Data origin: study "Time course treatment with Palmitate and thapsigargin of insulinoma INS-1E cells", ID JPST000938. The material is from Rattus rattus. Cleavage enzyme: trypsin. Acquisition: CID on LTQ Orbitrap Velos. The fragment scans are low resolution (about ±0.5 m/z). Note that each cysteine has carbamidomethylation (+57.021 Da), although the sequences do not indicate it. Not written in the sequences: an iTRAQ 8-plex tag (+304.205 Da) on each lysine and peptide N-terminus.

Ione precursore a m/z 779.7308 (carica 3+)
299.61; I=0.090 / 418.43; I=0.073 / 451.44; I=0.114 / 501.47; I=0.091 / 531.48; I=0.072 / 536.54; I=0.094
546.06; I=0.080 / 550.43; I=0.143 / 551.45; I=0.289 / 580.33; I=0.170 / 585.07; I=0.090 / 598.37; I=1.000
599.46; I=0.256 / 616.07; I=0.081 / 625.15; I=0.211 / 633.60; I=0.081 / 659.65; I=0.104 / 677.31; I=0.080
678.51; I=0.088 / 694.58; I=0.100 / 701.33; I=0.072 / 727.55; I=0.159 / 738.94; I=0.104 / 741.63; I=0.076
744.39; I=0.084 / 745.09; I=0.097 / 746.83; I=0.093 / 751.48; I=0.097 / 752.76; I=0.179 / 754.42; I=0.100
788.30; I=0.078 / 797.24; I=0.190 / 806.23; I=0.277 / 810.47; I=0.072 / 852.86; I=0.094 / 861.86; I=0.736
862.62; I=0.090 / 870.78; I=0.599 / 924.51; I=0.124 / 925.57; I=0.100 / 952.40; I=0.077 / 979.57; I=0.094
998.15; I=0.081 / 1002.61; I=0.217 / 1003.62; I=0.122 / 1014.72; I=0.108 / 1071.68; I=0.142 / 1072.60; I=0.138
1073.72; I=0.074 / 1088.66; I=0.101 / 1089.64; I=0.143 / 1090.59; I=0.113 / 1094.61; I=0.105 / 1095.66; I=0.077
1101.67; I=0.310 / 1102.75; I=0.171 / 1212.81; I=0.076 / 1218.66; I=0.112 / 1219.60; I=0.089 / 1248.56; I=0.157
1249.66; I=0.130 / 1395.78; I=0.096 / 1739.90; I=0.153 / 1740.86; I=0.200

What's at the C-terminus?
Arginine, symbol R.

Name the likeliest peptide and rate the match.
LLQDNNVM[Oxidation]FNTEPPAGTR
Certainty: near certain, 99%
Other contenders: n/a

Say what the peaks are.
501.47	y5
598.37	y6
727.55	y7
1089.64	y10
418.43	b1
531.48	b2
1002.61	b6
1101.67	b7
551.45	b7(2+)
1248.56	b8
1395.78	b9
806.23	b11(2+)
1739.90	b12
870.78	b12(2+)
580.33	y6-H2O
810.47	y8-H2O
924.51	y9-H2O
536.54	y10-H2O(2+)
861.86	b12-H2O(2+)
599.46	y6 13C
1003.62	b6 13C
1090.59	y10 13C
1102.75	b7 13C
1249.66	b8 13C
1740.86	b12 13C

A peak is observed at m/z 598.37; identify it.
That peak, m/z 598.37, is y6: the last 6 residues (PPAGTR), charge 1+.

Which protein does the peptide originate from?
RBR-type E3 ubiquitin transferase (Rnf31, E9PU29, Rattus norvegicus), residues 935 to 952.

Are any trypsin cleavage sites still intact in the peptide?
Zero missed sites.